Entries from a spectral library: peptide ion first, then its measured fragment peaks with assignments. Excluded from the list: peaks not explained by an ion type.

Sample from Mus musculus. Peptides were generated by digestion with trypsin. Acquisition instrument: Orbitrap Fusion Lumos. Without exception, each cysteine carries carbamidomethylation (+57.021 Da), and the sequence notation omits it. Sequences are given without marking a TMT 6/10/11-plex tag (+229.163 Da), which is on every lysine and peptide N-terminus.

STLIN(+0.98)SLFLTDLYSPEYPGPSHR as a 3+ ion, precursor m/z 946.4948
120.081 100 "imm. F";
136.076 31 "imm. Y";
175.119 22 "y1+";
199.108 11 "internal-PE-CO";
227.103 21 "internal-PE";
230.171 31 "intact tag";
233.165 21 "internal-LF-CO";
261.160 18 "internal-LF";
314.135 10 "internal-SPE";
317.203 12 "b1+";
390.167 10 "internal-PEY";
418.251 34 "b2+";
476.226 13 "internal-PGPSH";
479.236 9 "y4-NH3+";
496.263 10 "y4+";
503.340 17 "a3+";
531.335 75 "b3+";
553.285 14 "y5+";
633.311 31 "y6-NH3+";
644.419 61 "b4+";
650.338 61 "y6+";
759.446 67 "b5+";
813.401 35 "y7+";
828.467 43 "b6-H2O+";
846.477 75 "b6+";
931.568 13 "a7+";
941.552 20 "b7-H2O+";
959.561 77 "b7+";
1039.496 49 "y9+";
1078.633 10 "a8+";
1106.630 31 "b8+";
1126.529 30 "y10+";
1289.590 20 "y11+"
Probability: 99%

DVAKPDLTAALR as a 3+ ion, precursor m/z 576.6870
158.093 9 "y1-NH3+";
175.119 35 "y1+";
230.170 100 "intact tag";
345.198 19 "b1+";
416.271 8 "a2+";
436.784 16 "b4++";
444.266 9 "b2+";
515.302 10 "b3+";
542.824 35 "b6++";
599.367 7 "b7++";
640.885 7 "b8-H2O++";
644.410 30 "y6+";
649.891 12 "b8++";
685.409 21 "b9++";
692.430 10 "y11++";
720.927 9 "b10++";
856.489 19 "y8+"
Probability: 99%